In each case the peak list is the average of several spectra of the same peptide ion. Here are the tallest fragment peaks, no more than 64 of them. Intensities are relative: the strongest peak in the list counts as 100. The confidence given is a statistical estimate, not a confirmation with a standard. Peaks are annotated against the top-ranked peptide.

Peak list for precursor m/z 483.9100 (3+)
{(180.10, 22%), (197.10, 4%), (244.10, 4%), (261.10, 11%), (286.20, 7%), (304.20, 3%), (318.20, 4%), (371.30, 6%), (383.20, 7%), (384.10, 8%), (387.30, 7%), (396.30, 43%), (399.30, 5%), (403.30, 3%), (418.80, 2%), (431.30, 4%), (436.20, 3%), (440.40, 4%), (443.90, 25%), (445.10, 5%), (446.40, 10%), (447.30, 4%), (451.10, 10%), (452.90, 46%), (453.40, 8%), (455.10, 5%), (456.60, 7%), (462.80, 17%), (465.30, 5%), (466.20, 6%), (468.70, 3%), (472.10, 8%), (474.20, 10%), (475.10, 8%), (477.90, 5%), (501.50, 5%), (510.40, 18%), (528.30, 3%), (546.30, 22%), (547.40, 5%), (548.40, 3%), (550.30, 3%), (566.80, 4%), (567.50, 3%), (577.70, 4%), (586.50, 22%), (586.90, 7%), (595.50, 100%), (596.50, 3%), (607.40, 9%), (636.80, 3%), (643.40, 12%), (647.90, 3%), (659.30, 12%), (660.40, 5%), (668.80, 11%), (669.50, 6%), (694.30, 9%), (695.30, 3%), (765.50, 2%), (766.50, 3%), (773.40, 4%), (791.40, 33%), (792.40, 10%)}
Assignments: b2 261.10; b3 318.20; y8^2 396.30; b4 431.30; y9-18^2 443.90; y13^3 446.40; b9^2 451.10; y9^2 452.90; y10^2 510.40; b5 546.30; b5 iso1 547.40; y5 550.30; y11^2 566.80; y12-18^2 586.50; y12^2 595.50; y6 607.40; b13^2 647.90; b6 659.30; b6 iso1 660.40; y13^2 668.80; y7 694.30; y7 iso1 695.30; y8 791.40; y8 iso1 792.40
Proposed peptide: LM[Oxidation]GLDLPSGGHLSH (99%)
Modified residues: oxidation on M2
Elemental formula: C62H100N18O20S
Protein: Probable serine hydroxymethyltransferase, cytosolic (SPAC24C9.12c, O13972)
Residues: 124-137

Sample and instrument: The sample under study is from Schizosaccharomyces pombe. Fragmented by CID. Fragment m/z values are accurate only to about 0.5.